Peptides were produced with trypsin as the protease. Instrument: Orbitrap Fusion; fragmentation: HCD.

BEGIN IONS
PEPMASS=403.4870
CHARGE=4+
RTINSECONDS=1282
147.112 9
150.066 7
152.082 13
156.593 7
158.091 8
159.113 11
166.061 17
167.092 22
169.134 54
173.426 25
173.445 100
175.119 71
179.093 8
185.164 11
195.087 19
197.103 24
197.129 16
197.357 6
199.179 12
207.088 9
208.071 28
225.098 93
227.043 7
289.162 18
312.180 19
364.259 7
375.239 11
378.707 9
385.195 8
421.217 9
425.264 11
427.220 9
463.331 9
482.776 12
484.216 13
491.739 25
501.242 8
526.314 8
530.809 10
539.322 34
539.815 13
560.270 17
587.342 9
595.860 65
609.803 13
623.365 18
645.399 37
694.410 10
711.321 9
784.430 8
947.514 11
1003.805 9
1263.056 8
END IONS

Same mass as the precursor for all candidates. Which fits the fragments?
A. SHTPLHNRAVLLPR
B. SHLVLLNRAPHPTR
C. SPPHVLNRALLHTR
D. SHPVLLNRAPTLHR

D, SHPVLLNRAPTLHR. Matched b and y ions per candidate: 2 for A, 2 for B, 2 for C and 13 for D.

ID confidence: 0.99
Labelled peaks:
175.119	y1
312.180	y2
156.593	y2++
425.264	y3
526.314	y4
623.365	y5
694.410	y6
482.776	y8++
539.322	y9++
595.860	y10++
645.399	y11++
225.098	b2
421.217	b4
158.091	y1-NH3
947.514	y8-NH3
530.809	y9-NH3++
587.342	y10-NH3++
207.088	b2-H2O
197.103	a2
169.134	internal PV-CO
197.129	internal PV